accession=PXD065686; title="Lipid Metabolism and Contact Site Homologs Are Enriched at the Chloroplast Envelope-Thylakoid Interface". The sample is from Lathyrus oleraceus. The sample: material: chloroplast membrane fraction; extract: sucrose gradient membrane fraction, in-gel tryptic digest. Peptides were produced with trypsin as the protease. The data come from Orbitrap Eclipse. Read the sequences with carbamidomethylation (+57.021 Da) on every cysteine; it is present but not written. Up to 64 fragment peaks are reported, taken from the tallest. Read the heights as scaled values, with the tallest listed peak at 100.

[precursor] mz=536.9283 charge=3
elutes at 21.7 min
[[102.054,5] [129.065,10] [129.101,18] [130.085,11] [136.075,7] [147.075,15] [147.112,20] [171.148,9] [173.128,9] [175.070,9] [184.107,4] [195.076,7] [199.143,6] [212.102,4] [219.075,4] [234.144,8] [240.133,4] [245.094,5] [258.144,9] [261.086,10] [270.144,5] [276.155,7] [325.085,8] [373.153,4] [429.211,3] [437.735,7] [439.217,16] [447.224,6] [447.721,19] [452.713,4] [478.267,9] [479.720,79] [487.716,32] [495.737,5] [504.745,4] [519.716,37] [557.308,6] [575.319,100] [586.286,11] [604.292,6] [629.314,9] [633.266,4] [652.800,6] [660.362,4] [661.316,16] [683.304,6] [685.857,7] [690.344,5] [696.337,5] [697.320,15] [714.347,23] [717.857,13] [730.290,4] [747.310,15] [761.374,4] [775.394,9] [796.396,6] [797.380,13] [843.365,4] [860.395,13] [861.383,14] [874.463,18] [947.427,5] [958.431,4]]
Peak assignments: y5 (575.319); y1 (147.112); y1-H2O (129.101); y11²⁺ (661.316); a2 (147.075); y12²⁺ (717.857); y1-NH3 (130.085); b2 (175.070); y4 (478.267); y11-CH4SO²⁺ (629.314); y2 (234.144); y12-CH4SO²⁺ (685.857); y10²⁺ (604.292); y5-H2O (557.308); y11-NH3²⁺ (652.800); y6 (690.344); b3-H2O (270.144); y13²⁺ (761.374); internal-SLNN (429.211)
Top candidate: SSLNNQM[+15.9949]KDPPFSK
Conf.: very strong, 99%
Mods: oxidation on M7
Molecular formula: C68H109N19O24S
Monoisotopic mass: 1607.7614 Da
Precursor error: +1.1 ppm
Matched intensity: 35%
Bonds covered: 9 of 13
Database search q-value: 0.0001
Taxon: Pisum sativum
Stretches of unproven order: N5-K8, P11-F12
Probable second peptide in the scan: NPM[+15.9949]QFYEK [z=2] - b2 (212.102); y2 (276.155); y3 (439.217); y4 (586.286); y5 (714.347); y6 (861.383); y7 (958.431)